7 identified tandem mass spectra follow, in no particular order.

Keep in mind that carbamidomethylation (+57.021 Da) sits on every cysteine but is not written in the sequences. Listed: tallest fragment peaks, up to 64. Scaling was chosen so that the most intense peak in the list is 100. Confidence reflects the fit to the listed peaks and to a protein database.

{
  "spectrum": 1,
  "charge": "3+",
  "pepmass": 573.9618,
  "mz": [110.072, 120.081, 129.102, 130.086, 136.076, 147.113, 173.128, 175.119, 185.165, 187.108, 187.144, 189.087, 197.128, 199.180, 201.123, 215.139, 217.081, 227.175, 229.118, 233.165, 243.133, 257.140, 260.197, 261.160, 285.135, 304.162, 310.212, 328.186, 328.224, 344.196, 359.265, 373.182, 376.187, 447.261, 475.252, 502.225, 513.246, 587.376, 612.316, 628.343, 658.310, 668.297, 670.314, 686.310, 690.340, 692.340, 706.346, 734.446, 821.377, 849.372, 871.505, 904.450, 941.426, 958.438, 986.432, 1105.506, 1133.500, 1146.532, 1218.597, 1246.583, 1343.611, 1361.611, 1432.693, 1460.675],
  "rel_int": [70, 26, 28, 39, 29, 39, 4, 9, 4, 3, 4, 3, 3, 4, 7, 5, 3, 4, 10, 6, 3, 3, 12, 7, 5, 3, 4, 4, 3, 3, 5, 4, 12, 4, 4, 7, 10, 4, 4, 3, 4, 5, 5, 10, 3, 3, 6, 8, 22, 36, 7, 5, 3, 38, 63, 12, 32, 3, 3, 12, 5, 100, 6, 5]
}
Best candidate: SEREPSYHFLDVIK
Certainty: 99%
Close rivals: none found
Mass error: +0.5 ppm
Explained peaks:
m/z 1361.611: b11
m/z 110.072: immonium H
m/z 986.432: b8
m/z 130.086: y1-NH3
m/z 147.113: y1
m/z 958.438: a8
m/z 849.372: b7
m/z 1133.500: b9
m/z 136.076: immonium Y
m/z 129.102: y1-H2O
m/z 120.081: immonium F
m/z 821.377: a7
m/z 376.187: int(FLD)
m/z 1105.506: a9
m/z 260.197: y2
m/z 1246.583: b10
m/z 686.310: b6
m/z 513.246: int(HFLD)
m/z 229.118: int(LD)
m/z 734.446: y6
m/z 201.123: int(LD-CO)
m/z 502.225: b4
m/z 871.505: y7
m/z 261.160: int(FL)
m/z 1432.693: a12
m/z 233.165: int(FL-CO)
m/z 1343.611: b11-H2O
m/z 285.135: int(HF)
m/z 668.297: b6-H2O
m/z 359.265: y3
m/z 1460.675: b12
m/z 328.186: int(LDV)
m/z 475.252: int(FLDV)
m/z 587.376: y5
m/z 373.182: b3
m/z 257.140: int(HF-CO)
m/z 189.087: a2
m/z 217.081: b2
m/z 1218.597: a10

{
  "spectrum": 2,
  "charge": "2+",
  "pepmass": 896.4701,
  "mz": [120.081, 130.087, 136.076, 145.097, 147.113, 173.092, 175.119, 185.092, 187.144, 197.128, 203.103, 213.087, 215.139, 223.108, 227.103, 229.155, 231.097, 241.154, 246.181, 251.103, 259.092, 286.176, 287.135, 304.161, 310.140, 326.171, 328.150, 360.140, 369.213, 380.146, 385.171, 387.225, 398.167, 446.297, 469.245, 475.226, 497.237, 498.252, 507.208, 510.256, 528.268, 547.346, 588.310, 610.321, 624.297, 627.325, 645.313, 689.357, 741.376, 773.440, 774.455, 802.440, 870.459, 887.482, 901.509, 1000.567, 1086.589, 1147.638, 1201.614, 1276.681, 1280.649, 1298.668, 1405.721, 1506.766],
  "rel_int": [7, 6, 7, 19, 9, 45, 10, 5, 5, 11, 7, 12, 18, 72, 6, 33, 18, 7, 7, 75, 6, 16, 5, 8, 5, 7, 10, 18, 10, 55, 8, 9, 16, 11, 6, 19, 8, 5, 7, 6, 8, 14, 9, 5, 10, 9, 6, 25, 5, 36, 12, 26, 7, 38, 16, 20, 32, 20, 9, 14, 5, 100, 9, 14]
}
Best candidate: TAITEEFINPETSLVK
Certainty: 99%
Close rivals: none found
Mass error: -2.5 ppm
Explained peaks:
m/z 173.092: b2
m/z 887.482: y8
m/z 773.440: y7
m/z 229.155: y2-NH3
m/z 1000.567: y9
m/z 1147.638: y10
m/z 145.097: a2
m/z 360.140: int(TEE)
m/z 286.176: b3
m/z 1506.766: y13
m/z 1276.681: y11
m/z 547.346: y5
m/z 446.297: y4
m/z 328.150: int(PET)
m/z 369.213: b4-H2O
m/z 147.113: y1
m/z 1405.721: y12
m/z 387.225: b4
m/z 528.268: int(PETSL)
m/z 120.081: immonium F
m/z 507.208: int(TEEF)
m/z 246.181: y2
m/z 870.459: y8-NH3
m/z 130.087: y1-NH3
m/z 645.313: b6
m/z 498.252: b5-H2O
m/z 310.140: int(PET-H2O)

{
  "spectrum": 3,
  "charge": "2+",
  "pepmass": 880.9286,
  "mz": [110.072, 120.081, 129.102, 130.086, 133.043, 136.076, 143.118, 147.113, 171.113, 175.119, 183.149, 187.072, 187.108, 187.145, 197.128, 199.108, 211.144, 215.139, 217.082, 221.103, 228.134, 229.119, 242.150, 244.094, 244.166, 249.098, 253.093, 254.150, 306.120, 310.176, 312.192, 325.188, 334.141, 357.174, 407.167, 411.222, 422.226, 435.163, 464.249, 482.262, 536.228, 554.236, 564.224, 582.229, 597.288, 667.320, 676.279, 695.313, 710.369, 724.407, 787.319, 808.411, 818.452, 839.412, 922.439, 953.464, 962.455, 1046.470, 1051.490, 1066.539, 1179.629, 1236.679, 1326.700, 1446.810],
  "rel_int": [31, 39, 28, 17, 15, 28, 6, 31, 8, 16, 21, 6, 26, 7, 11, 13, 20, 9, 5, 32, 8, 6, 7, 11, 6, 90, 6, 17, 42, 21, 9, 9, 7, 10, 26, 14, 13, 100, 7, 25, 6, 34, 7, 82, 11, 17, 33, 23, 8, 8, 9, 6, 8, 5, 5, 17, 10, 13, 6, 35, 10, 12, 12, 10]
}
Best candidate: [-17.0265]-QHGEFILNELDATYK
Certainty: 99%
Close rivals: none found
Mass error: +0.5 ppm
Explained peaks:
m/z 435.163: b4
m/z 249.098: b2
m/z 582.229: b5
m/z 306.120: b3
m/z 120.081: immonium F
m/z 1066.539: y9
m/z 554.236: a5
m/z 221.103: a2
m/z 110.072: immonium H
m/z 147.113: y1
m/z 136.076: immonium Y
m/z 129.102: y1-H2O
m/z 407.167: a4
m/z 482.262: y4
m/z 695.313: b6
m/z 310.176: y2
m/z 130.086: y1-NH3
m/z 667.320: a6
m/z 953.464: y8
m/z 411.222: y3
m/z 1326.700: y11
m/z 597.288: y5
m/z 244.094: int(NE)
m/z 357.174: int(LNE)
m/z 1179.629: y10
m/z 710.369: y6
m/z 228.134: int(LN)
m/z 334.141: int(GEF)
m/z 464.249: y4-H2O
m/z 564.224: b5-H2O
m/z 187.072: int(GE)
m/z 808.411: b7
m/z 229.119: int(LD)
m/z 1051.490: b9
m/z 839.412: y7
m/z 922.439: b8

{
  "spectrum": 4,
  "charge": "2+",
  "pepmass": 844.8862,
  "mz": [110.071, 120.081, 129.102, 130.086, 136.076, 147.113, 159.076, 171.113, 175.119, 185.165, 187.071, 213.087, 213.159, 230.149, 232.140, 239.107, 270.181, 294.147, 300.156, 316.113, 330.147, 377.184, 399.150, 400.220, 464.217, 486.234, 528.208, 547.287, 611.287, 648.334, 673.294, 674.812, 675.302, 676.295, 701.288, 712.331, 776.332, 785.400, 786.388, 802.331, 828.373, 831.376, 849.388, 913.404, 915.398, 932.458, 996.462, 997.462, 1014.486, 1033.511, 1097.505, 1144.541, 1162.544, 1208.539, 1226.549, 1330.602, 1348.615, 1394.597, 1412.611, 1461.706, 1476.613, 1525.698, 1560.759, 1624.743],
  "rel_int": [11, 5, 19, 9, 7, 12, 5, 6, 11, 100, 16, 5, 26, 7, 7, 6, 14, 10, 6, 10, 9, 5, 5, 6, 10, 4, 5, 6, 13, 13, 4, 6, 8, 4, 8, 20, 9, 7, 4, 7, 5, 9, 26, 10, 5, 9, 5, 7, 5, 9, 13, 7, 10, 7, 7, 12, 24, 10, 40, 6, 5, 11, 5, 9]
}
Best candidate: VIGEETFHTFSM[+15.9949]M[+15.9949]K
Certainty: 99%
Close rivals: none found
Mass error: -0.4 ppm
Explained peaks:
m/z 185.165: a2
m/z 1412.611: y12-CH4SO
m/z 849.388: y7-CH4SO
m/z 213.159: b2
m/z 712.331: y6-CH4SO
m/z 129.102: y1-H2O
m/z 270.181: b3
m/z 1097.505: y9-CH4SO
m/z 611.287: y5-CH4SO
m/z 147.113: y1
m/z 1525.698: y13-CH4SO
m/z 110.071: immonium H
m/z 464.217: y4-CH4SO
m/z 294.147: y2
m/z 316.113: int(GEE)
m/z 130.086: y1-NH3
m/z 776.332: y6
m/z 701.288: y11-H2O++
m/z 230.149: y2-CH4SO
m/z 1226.549: y10-CH4SO
m/z 300.156: int(IGE)
m/z 1014.486: b9
m/z 996.462: y8-CH4SO
m/z 1476.613: y12
m/z 120.081: immonium F
m/z 377.184: y3-CH4SO

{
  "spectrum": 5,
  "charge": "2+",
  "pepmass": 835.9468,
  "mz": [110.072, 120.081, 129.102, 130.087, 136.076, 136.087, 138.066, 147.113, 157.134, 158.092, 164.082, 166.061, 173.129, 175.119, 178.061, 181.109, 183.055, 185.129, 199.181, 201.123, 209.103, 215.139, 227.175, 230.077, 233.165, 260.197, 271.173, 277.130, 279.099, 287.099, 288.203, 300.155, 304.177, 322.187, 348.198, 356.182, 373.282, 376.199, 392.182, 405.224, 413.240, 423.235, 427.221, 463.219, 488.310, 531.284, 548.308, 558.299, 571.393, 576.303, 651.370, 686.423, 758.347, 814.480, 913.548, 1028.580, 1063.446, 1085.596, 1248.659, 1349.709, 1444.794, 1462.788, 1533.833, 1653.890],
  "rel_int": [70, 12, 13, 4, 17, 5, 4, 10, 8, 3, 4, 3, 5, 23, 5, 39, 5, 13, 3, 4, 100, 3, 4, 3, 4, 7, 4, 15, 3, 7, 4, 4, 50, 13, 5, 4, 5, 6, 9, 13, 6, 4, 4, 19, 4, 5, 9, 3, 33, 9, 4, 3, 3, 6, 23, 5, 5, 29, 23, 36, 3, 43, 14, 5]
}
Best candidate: HALTYGDVQDALVLR
Certainty: 99%
Close rivals: none found
Mass error: +0.2 ppm
Explained peaks:
m/z 209.103: b2
m/z 110.072: immonium H
m/z 304.177: b3-H2O
m/z 1462.788: y13
m/z 181.109: a2
m/z 1349.709: y12
m/z 571.393: y5
m/z 1085.596: y10
m/z 913.548: y8
m/z 175.119: y1
m/z 1248.659: y11
m/z 136.076: immonium Y
m/z 1533.833: y14
m/z 405.224: b4-H2O
m/z 322.187: b3
m/z 185.129: int(AL)
m/z 157.134: int(AL-CO)
m/z 814.480: y7
m/z 1028.580: y9
m/z 271.173: y2-NH3
m/z 288.203: y2
m/z 423.235: b4
m/z 300.155: int(DAL)
m/z 215.139: int(LT)
m/z 686.423: y6
m/z 158.092: y1-NH3
m/z 758.347: b7

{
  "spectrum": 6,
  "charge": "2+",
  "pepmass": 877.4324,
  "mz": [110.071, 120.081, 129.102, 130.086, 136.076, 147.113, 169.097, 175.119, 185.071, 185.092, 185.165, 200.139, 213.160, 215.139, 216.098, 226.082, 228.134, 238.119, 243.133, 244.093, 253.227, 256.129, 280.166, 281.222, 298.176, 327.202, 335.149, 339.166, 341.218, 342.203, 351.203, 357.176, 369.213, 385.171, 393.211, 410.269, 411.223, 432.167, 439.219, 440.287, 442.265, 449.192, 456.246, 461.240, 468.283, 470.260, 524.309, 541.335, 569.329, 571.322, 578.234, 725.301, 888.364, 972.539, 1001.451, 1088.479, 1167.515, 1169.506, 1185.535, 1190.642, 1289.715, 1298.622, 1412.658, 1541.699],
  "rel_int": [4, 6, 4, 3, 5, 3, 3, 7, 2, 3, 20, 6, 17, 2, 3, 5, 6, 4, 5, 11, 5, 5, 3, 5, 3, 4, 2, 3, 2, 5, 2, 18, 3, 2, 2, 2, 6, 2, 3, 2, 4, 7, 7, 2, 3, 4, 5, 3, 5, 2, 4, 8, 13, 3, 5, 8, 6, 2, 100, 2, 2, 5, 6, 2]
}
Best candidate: VLENLPSLYFENCR
Certainty: 99%
Close rivals: none found
Mass error: -0.1 ppm
Explained peaks:
m/z 1185.535: y9
m/z 185.165: a2
m/z 357.176: int(LEN)
m/z 213.160: b2
m/z 888.364: y6
m/z 244.093: int(EN)
m/z 1088.479: y8
m/z 725.301: y5
m/z 175.119: y1
m/z 449.192: y3
m/z 456.246: b4
m/z 1412.658: y11
m/z 1167.515: y9-H2O
m/z 228.134: int(NL)
m/z 120.081: immonium F
m/z 200.139: int(NL-CO)
m/z 569.329: b5
m/z 226.082: int(EN-H2O)
m/z 136.076: immonium Y
m/z 243.133: int(LE)
m/z 1001.451: y7
m/z 342.203: b3
m/z 1298.622: y10
m/z 578.234: y4
m/z 470.260: int(LENL)
m/z 280.166: int(LPS-H2O)
m/z 298.176: int(LPS)
m/z 339.166: int(LEN-H2O)
m/z 439.219: b4-NH3
m/z 541.335: a5
m/z 216.098: int(EN-CO)
m/z 185.092: int(PS)
m/z 461.240: int(PSLY)
m/z 335.149: y2
m/z 1541.699: y12
m/z 432.167: y3-NH3
m/z 215.139: int(LE-CO)

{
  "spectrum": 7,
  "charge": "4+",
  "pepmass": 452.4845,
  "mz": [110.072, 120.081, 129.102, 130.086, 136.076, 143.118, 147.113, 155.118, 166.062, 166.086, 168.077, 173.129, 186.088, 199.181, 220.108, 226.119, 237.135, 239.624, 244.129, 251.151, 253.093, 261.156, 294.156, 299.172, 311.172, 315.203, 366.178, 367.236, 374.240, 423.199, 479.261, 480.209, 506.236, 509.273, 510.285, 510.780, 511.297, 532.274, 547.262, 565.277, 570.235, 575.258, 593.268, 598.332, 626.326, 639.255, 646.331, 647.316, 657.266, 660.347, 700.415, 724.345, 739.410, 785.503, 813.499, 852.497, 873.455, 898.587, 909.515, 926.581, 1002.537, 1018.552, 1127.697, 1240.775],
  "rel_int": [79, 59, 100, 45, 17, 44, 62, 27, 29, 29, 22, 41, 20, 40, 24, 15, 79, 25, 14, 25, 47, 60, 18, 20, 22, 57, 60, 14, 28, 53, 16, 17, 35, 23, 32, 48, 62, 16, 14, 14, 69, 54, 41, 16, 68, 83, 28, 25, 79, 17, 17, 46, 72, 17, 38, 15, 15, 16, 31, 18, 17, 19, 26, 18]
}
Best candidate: VHGEM[+15.9949]SIQGLIDHLNK
Certainty: 99%
Close rivals: none found
Mass error: -0.3 ppm
Explained peaks:
m/z 129.102: y1-H2O
m/z 639.255: b6-H2O
m/z 237.135: b2
m/z 657.266: b6
m/z 110.072: immonium H
m/z 739.410: y6
m/z 570.235: b5
m/z 626.326: y5
m/z 511.297: y4
m/z 147.113: y1
m/z 261.156: y2
m/z 366.178: int(IDH)
m/z 423.199: b4
m/z 510.780: y9-NH3++
m/z 253.093: int(DH)
m/z 130.086: y1-NH3
m/z 593.268: b6-CH4SO
m/z 506.236: b5-CH4SO
m/z 510.285: y9-H2O++
m/z 909.515: y8
m/z 374.240: y3
m/z 251.151: int(HL)
m/z 299.172: int(IQG)
m/z 186.088: int(QG)
m/z 294.156: b3
m/z 479.261: int(LIDH)
m/z 852.497: y7
m/z 244.129: y2-NH3

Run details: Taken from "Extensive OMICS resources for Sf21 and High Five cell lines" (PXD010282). Species listed for the study: Spodoptera frugiperda and Trichoplusia ni. Proteins were subjected to digestion with trypsin. The software merged each recognised isotope cluster into one peak at charge 1.